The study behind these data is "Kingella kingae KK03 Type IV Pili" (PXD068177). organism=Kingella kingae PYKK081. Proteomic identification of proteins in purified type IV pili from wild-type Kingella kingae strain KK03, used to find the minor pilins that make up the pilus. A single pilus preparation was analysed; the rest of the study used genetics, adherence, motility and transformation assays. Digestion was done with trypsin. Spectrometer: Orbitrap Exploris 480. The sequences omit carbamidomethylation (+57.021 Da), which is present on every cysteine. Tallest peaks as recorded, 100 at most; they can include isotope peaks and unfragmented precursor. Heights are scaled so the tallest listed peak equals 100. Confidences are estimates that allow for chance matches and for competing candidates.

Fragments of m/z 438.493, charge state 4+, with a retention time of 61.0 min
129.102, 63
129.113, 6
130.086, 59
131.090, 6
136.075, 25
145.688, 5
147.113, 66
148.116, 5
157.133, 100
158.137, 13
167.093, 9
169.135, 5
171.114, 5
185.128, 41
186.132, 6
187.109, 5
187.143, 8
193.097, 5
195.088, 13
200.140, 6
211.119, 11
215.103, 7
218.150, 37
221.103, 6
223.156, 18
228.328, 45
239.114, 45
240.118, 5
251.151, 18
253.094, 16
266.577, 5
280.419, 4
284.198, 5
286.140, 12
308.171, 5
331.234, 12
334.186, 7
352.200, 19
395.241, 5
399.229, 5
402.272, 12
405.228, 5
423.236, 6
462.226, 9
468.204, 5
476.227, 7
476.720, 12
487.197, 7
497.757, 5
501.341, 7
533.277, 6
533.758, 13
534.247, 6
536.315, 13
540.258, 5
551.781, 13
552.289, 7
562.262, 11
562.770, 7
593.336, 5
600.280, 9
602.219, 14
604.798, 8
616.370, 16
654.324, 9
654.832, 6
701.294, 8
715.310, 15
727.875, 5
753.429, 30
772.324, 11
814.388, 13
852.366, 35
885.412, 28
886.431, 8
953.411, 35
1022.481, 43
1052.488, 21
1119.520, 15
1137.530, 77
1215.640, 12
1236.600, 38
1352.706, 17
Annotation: 129.102 (y1-H2O), 130.086 (y1-NH3), 131.090 (y1-NH3 13C), 136.075 (immonium Y), 147.113 (y1), 148.116 (y1 13C), 157.133 (a2), 158.137 (a2 13C), 185.128 (b2), 186.132 (b2 13C), 200.140 (y2-H2O), 218.150 (y2), 284.198 (VAL internal), 286.140 (DVA internal), 308.171 (HLG internal), 331.234 (y3), 334.186 (LTH-H2O internal), 352.200 (LTH internal), 402.272 (y4), 423.236 (ALTH internal), 487.197 (GYEH internal), 501.341 (y5), 536.315 (b5), 551.781 (y10^2), 616.370 (y6), 753.429 (y7), 1215.640 (y11), 1352.706 (y12)
Best candidate: IALTHLGYEHDVALAK [very strong, 99%]
Elemental formula: C80H127N21O23 | Explained intensity: 45% | Protein match: Bifunctional UDP-sugar hydrolase/5'-nucleotidase periplasmic (ushA, A0AAX2J872)